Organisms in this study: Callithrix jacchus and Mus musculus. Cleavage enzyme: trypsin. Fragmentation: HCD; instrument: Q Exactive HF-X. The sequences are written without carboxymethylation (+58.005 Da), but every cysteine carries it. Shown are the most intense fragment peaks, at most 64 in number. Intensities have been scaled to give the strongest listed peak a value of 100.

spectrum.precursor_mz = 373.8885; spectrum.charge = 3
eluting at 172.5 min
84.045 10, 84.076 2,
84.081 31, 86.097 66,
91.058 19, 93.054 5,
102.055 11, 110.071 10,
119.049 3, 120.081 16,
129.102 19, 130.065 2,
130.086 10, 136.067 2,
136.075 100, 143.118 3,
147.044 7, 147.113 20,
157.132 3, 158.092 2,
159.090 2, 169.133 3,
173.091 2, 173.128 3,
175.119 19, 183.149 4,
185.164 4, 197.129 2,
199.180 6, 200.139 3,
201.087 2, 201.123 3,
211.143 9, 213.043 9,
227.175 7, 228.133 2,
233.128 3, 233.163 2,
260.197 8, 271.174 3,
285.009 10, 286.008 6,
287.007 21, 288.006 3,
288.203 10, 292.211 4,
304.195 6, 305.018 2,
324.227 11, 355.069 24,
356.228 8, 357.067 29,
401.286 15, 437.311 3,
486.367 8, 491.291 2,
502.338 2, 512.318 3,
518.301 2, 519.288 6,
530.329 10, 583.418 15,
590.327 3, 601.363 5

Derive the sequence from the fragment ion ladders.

The precursor, m/z 373.8885 with charge state 3+, has neutral mass 1118.644 Da.

Reading the y ions from the C-terminus, with water plus a proton (19.018) as the start:
y1 175.119: +156.101 = R
y2 288.203: +113.084 = L/I
y3 401.286: +113.083 = L/I
y4 530.329: +129.043 = E
y5 601.363: +71.034 = A
Subtract the last y ion from the whole peptide (MH+): 518.29 = a stretch that the mass alone does not identify

We read the b series from the N-terminus, starting from a proton (1.007):
b 356.228: +355.221 = a stretch that the mass alone does not identify
b 519.288: +163.060 = Y
b 590.327: +71.039 = A

Result: <gap 355.221>YAELLR, incomplete where a mass is shown. Leu and Ile weigh the same, so both are written L.

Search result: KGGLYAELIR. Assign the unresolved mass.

355.221: KGGL, 355.222 by calculation
Total: 1118.645 Da calculated, 1118.644 Da from the precursor.

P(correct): 0.99
Labelled peaks: 84.05 = imm E-H2O, 84.08 = imm K-NH3, 86.10 = imm L/I, 102.06 = imm E, 136.08 = imm Y, 158.09 = y1-NH3, 175.12 = y1, 228.13 = internal-GGL, 271.17 = y2-NH3, 288.20 = y2, 356.23 = b4, 401.29 = y3, 512.32 = y4-H2O, 519.29 = b5, 530.33 = y4, 590.33 = b6, 601.36 = y5